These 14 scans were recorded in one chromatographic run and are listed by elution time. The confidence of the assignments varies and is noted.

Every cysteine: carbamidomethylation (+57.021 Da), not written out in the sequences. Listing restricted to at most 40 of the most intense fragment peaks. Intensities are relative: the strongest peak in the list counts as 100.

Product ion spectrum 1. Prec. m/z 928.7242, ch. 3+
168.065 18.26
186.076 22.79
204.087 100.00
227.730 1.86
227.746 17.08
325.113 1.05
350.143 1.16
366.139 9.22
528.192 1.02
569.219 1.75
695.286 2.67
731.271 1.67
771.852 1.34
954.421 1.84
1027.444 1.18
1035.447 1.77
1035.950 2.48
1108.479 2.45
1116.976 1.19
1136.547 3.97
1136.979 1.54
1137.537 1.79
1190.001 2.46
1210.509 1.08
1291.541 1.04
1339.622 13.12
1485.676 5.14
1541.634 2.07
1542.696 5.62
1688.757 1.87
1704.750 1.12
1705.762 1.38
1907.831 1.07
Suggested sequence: no reliable match

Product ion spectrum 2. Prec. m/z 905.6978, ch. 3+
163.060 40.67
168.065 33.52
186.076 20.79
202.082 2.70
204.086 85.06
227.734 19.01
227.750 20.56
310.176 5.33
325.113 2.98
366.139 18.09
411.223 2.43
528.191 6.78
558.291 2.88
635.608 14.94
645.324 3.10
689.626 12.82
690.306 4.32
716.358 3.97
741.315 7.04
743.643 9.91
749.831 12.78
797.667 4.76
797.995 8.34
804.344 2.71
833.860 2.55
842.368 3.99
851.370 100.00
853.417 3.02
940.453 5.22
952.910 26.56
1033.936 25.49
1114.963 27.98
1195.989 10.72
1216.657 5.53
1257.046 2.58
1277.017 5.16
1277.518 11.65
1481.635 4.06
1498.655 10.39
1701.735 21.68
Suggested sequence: SNNN[+1216.4229]ESHASFTYK [0.90]
Modifications: an N-glycan of composition HexNAc2Hex5 on N4
Annotated peaks: 310.176 (y2+), 411.223 (y3+), 558.291 (y4+), 645.324 (y5+), 716.358 (y6+), 853.417 (y7+), 940.453 (y8+), 202.082 (b2+), 168.065 (HexNAc-2H2O), 186.076 (HexNAc-H2O), 204.086 (HexNAc), 366.139 (HexHexNAc), 528.191 (Hex2HexNAc), 635.608 (Y2+++), 689.626 (Y3+++), 743.643 (Y4+++), 749.831 (Y0++), 797.667 (Y5+++), 851.370 (Y1++), 952.910 (Y2++), 1033.936 (Y3++), 1114.963 (Y4++), 1195.989 (Y5++), 1498.655 (Y0+), 1701.735 (Y1+), 797.995 (Y5+++ 13C)

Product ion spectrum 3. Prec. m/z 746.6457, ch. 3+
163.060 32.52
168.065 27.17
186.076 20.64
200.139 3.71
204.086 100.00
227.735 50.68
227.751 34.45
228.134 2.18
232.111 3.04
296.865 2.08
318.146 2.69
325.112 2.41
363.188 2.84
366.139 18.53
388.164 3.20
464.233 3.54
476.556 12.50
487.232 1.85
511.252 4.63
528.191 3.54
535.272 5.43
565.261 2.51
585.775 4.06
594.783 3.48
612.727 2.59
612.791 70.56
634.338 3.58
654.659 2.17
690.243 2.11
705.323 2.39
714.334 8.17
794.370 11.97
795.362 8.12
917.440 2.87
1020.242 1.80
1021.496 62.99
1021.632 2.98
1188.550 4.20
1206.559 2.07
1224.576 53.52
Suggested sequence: N[+1216.4229]ICVATSEK [0.90]
Modifications: an N-glycan of composition HexNAc2Hex5 on N1
Annotated peaks: 363.188 (y3+), 464.233 (y4+), 535.272 (y5+), 634.338 (y6+), 794.370 (y7+), 228.134 (b2+), 388.164 (b3+), 487.232 (b4+), 200.139 (a2+), 168.065 (HexNAc-2H2O), 186.076 (HexNAc-H2O), 204.086 (HexNAc), 366.139 (HexHexNAc), 476.556 (Y2+++), 511.252 (Y0++), 528.191 (Hex2HexNAc), 612.791 (Y1++), 714.334 (Y2++), 795.362 (Y3++), 1021.496 (Y0+), 1224.576 (Y1+)

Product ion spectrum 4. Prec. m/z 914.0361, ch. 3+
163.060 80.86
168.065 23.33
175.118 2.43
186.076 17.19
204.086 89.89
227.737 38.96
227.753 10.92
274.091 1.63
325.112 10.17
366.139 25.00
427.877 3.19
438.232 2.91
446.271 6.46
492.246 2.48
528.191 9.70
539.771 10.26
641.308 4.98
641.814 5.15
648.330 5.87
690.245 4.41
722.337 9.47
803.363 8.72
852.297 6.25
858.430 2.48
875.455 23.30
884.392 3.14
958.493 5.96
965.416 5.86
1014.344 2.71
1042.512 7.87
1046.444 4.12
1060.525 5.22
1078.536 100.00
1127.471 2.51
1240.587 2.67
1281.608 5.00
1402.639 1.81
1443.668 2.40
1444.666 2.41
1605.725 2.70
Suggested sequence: N[+1864.6342]LSDSLAR [0.90]
Modifications: an N-glycan of composition HexNAc2Hex9 on N1
Annotated peaks: 175.118 (y1+), 446.271 (y4+), 648.330 (y6+), 168.065 (HexNAc-2H2O), 186.076 (HexNAc-H2O), 204.086 (HexNAc), 366.139 (HexHexNAc), 427.877 (Y2+++), 438.232 (Y0++), 528.191 (Hex2HexNAc), 539.771 (Y1++), 641.308 (Y2++), 722.337 (Y3++), 803.363 (Y4++), 875.455 (Y0+), 884.392 (Y5++), 1078.536 (Y1+), 1281.608 (Y2+), 1443.668 (Y3+), 1605.725 (Y4+), 641.814 (Y2++ 13C), 1444.666 (Y3+ 13C)

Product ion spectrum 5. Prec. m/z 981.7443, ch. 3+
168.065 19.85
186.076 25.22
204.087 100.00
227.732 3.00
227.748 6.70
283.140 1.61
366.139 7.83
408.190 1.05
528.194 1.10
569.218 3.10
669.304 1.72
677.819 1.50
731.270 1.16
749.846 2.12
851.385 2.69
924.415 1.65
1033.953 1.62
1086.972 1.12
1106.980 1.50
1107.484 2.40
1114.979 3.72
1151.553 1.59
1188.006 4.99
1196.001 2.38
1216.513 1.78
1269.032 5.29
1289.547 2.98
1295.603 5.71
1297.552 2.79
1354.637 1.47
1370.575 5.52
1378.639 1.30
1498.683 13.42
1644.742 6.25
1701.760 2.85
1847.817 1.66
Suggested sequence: GSPGQTVN[+1647.6132]FTCK [0.90]
Modifications: an N-glycan of composition HexNAc5Hex3Fuc1 on N8
Annotated peaks: 408.190 (y3+), 669.304 (y5+), 1151.553 (y10+), 168.065 (HexNAc-2H2O), 186.076 (HexNAc-H2O), 204.087 (HexNAc), 366.139 (HexHexNAc), 528.194 (Hex2HexNAc), 749.846 (Y1++), 851.385 (Y2++), 924.415 (Y2+Fuc++), 1295.603 (Y0+), 1498.683 (Y1+), 1644.742 (Y1+Fuc+), 1701.760 (Y2+), 1847.817 (Y2+Fuc+), 283.140 (int. PGQ)

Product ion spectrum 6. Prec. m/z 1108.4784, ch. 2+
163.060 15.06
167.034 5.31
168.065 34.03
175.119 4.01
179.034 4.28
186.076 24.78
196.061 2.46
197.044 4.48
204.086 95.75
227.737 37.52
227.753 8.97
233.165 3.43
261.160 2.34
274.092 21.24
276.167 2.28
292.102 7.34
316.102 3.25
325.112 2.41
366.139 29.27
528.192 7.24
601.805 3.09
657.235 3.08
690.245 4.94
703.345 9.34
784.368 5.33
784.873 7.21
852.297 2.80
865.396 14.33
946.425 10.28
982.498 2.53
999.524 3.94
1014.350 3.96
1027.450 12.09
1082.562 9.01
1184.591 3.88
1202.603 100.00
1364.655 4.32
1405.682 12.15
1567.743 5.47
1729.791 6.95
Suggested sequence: FLSYNVTR plus an N-glycan near 1216 Da; its composition is open [0.90]
Annotated peaks: 175.119 (y1+), 276.167 (y2+), 261.160 (b2+), 233.165 (a2+), 168.065 (HexNAc-2H2O), 186.076 (HexNAc-H2O), 204.086 (HexNAc), 366.139 (HexHexNAc), 528.192 (Hex2HexNAc), 601.805 (Y1++), 703.345 (Y2++), 784.368 (Y3++), 865.396 (Y4++), 946.425 (Y5++), 999.524 (Y0+), 1202.603 (Y1+), 1405.682 (Y2+), 1567.743 (Y3+), 1729.791 (Y4+), 784.873 (Y3++ 13C)

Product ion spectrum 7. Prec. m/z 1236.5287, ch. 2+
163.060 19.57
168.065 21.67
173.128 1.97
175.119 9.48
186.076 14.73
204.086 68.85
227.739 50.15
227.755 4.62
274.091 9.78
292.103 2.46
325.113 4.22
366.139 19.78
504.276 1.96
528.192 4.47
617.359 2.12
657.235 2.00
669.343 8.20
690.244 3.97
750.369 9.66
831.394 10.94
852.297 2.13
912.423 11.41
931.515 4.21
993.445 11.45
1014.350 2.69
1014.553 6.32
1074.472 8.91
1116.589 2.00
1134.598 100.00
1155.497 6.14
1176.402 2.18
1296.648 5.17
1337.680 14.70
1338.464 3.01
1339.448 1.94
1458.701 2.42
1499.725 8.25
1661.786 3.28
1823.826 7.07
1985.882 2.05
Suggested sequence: SINLTLDR, glycosylated (about 1541 Da of glycan, composition uncertain) [0.90]
Annotated peaks: 175.119 (y1+), 504.276 (y4+), 617.359 (y5+), 173.128 (a2+), 168.065 (HexNAc-2H2O), 186.076 (HexNAc-H2O), 204.086 (HexNAc), 366.139 (HexHexNAc), 528.192 (Hex2HexNAc), 669.343 (Y2++), 750.369 (Y3++), 831.394 (Y4++), 912.423 (Y5++), 931.515 (Y0+), 1134.598 (Y1+), 1337.680 (Y2+), 1499.725 (Y3+), 1661.786 (Y4+), 1823.826 (Y5+)

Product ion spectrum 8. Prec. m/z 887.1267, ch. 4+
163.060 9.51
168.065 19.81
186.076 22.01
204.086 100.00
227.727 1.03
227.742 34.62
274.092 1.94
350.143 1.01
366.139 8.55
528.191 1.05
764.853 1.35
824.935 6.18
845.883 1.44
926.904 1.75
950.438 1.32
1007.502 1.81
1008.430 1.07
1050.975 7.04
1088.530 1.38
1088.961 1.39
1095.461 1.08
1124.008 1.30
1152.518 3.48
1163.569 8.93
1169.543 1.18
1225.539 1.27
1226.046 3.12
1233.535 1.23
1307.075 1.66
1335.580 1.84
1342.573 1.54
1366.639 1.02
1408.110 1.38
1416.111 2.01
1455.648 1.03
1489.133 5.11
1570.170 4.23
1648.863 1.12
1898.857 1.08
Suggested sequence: not identified

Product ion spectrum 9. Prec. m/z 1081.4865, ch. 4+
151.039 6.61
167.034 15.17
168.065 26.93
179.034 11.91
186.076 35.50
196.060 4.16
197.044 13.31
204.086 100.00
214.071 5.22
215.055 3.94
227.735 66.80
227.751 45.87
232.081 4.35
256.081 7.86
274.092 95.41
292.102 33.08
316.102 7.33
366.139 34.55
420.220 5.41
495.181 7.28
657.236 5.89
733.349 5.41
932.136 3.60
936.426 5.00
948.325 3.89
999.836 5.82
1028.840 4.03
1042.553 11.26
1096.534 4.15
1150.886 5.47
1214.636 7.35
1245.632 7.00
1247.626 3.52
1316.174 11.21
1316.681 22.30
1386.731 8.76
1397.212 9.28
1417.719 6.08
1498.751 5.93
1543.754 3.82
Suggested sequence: no confident match

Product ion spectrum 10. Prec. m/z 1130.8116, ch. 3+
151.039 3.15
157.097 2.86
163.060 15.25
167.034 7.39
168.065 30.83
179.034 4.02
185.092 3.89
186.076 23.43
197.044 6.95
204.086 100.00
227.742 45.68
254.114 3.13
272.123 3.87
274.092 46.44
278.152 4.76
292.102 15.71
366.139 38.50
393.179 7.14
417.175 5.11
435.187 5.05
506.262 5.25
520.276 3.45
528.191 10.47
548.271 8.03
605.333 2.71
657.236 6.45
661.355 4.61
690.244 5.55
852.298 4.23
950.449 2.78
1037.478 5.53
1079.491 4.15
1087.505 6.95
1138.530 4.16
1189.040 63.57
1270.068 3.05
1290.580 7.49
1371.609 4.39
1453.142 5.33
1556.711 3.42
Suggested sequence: SPSYIICNTTSSEEVLDMK, glycosylated (about 1216 Da of glycan, composition uncertain) [0.90]
Annotated peaks: 278.152 (y2+), 393.179 (y3+), 506.262 (y4+), 605.333 (y5+), 950.449 (y8+), 1037.478 (y9+), 1138.530 (y10+), 185.092 (b2+), 272.123 (b3+), 435.187 (b4+), 548.271 (b5+), 661.355 (b6+), 254.114 (b3-H2O+), 417.175 (b4-H2O+), 157.097 (a2+), 520.276 (a5+), 168.065 (HexNAc-2H2O), 186.076 (HexNAc-H2O), 204.086 (HexNAc), 366.139 (HexHexNAc), 528.191 (Hex2HexNAc), 1087.505 (Y0++), 1189.040 (Y1++), 1290.580 (Y2++), 1371.609 (Y3++)

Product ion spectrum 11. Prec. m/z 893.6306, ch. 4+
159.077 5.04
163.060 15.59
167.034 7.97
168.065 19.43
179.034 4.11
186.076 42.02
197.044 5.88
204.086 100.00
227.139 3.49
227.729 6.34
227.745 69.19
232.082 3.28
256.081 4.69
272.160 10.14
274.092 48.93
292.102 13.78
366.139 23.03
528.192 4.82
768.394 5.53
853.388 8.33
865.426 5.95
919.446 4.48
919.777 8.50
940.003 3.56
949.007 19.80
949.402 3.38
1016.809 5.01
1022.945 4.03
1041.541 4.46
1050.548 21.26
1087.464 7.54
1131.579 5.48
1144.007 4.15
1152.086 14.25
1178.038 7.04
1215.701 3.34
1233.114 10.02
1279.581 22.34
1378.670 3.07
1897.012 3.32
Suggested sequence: unidentified

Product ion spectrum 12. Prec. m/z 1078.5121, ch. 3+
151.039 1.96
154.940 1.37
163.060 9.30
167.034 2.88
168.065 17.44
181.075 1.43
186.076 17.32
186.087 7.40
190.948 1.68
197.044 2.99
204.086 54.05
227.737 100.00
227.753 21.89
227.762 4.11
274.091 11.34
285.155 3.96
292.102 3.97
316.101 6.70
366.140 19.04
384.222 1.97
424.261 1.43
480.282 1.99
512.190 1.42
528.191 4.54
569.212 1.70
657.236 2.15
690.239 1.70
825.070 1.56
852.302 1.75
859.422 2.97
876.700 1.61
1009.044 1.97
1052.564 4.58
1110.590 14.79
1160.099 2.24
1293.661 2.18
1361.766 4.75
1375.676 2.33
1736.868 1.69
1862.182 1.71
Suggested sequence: GQVVTTDGTPLVGVNVSFVK with an N-glycan of about 1216 Da, composition not settled [0.90]
Annotated peaks: 480.282 (y4+), 186.087 (b2+), 285.155 (b3+), 384.222 (b4+), 859.422 (b9+), 168.065 (HexNAc-2H2O), 186.076 (HexNAc-H2O), 204.086 (HexNAc), 366.140 (HexHexNAc), 528.191 (Hex2HexNAc), 1009.044 (Y0++), 1110.590 (Y1++)

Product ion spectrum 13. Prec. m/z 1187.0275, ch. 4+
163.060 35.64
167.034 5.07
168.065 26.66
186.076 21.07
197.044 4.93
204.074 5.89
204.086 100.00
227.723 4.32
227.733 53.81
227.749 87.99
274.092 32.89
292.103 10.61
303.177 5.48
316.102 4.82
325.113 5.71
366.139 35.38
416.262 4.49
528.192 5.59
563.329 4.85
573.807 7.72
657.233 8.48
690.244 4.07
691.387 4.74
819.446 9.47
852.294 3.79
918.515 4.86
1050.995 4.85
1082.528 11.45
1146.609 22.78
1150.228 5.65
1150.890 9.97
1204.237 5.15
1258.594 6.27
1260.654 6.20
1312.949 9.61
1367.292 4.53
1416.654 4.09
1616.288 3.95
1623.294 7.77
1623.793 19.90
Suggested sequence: no reliable match

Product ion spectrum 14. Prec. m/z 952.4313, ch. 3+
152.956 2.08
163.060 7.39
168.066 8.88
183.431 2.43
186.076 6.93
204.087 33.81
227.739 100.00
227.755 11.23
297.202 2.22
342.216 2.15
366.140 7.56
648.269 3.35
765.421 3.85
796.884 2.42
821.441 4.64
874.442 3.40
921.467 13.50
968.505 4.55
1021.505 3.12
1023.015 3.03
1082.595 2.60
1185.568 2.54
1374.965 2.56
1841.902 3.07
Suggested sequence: MTQESALIFPFLN[+1216.4229]K [0.90]
Modifications: an N-glycan of composition HexNAc2Hex5 on N13
Annotated peaks: 765.421 (y6+), 648.269 (b6+), 874.442 (b8+), 1021.505 (b9+), 168.066 (HexNAc-2H2O), 186.076 (HexNAc-H2O), 204.087 (HexNAc), 366.140 (HexHexNAc), 921.467 (Y1++), 1023.015 (Y2++), 1841.902 (Y1+)

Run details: Digestion: trypsin. Fragmented by HCD.